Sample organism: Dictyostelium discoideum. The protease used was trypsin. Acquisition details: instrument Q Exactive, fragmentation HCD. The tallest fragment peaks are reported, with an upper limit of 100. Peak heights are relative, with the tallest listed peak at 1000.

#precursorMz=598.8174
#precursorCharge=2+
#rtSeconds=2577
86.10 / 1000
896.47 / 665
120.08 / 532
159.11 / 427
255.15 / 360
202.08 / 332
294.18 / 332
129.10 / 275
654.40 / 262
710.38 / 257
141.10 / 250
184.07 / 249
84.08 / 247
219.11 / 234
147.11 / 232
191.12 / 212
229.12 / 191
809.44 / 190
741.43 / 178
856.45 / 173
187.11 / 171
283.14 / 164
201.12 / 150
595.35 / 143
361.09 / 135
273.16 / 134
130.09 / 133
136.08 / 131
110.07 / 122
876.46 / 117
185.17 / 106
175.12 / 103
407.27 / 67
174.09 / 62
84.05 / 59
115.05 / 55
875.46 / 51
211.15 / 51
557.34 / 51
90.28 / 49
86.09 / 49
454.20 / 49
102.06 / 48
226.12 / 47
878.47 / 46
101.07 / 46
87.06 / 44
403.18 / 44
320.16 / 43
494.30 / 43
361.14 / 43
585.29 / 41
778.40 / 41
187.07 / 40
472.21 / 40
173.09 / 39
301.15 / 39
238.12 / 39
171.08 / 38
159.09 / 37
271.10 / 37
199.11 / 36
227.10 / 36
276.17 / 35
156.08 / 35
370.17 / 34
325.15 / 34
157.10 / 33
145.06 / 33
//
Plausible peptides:
#1 GGSVSVDTSIFK | high, 99%
Chemical formula: C52H85N13O19
Cleavages seen: 10 of 11
From protein: Uncharacterized protein (DDB_G0290177, Q54GG6)
Location: 73-84
Taxon: Dictyostelium discoideum
Neutral mass: 1195.620 Da
Order not shown by the fragments: none
Identified fragments: 84.08 (Imm-K-NH3); 86.10 (Imm-L/I); 87.06 (a2); 115.05 (b2); 120.08 (Imm-F); 129.10 (y1-H2O); 130.09 (y1-NH3); 145.06 (internal GS); 147.11 (y1); 159.11 (internal SV-CO); 174.09 (a3); 184.07 (b3-H2O); 187.11 (internal SV); 201.12 (internal SI); 202.08 (b3); 273.16 (a4); 276.17 (y2-H2O); 283.14 (b4-H2O); 294.18 (y2); 301.15 (b4); 370.17 (b5-H2O); 403.18 (internal SVDT); 407.27 (y3); 494.30 (y4); 595.35 (y5); 710.38 (y6); 809.44 (y7); 878.47 (y8-H2O); 896.47 (y8)